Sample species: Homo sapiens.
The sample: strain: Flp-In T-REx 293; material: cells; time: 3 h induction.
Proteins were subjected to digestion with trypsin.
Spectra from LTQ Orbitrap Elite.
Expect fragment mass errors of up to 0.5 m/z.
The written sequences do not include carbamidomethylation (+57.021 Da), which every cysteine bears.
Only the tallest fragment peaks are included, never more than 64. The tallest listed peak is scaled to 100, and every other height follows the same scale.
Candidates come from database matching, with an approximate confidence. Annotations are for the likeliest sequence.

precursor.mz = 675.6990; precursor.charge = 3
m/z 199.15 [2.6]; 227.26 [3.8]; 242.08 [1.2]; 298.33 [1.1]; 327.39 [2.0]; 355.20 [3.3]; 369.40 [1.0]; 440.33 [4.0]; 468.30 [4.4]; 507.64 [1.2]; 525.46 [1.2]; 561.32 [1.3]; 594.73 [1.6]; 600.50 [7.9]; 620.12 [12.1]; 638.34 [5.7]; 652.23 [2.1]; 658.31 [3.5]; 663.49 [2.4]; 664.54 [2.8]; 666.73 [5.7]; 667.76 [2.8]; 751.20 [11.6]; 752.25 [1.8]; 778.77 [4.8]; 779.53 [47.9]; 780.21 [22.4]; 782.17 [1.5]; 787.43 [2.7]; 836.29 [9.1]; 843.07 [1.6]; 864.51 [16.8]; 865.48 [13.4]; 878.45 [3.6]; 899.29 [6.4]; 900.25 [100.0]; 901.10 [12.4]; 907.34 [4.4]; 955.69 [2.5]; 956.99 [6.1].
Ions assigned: 620.12: y10++ | 751.20: y12++ +FD | 779.53: y13++ +G | 836.29: y14++ +L | 900.25: y16++ +AG | 600.50: y16+++ | 227.26: b2 +IL | 355.20: b4 +AG | 468.30: b5 +L | 787.43: b8 +GFD | 199.15: a2 | 440.33: a5 | 864.51: y15++ or y7-NH3
Best match: ILAGLGFDPEMQNR[Label:13C(6)]PTQK[Label:2H(4)]
Confidence: 0.90
Mods: a heavy SILAC label on R14 and a SILAC label on K18 | Calculated monoisotopic mass: 2024.0758 Da | Error: -0.3 ppm | Backbone bonds with an ion: 5 of 17 | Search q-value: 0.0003 | From protein: ATP-binding cassette sub-family F member 1 (ABCF1, Q8NE71) | Protein positions: 434-451 | Organism: Homo sapiens | Neutral mass: 2024.075 Da | Stretches of unproven order: A3-G4, F7-D8, P9-K18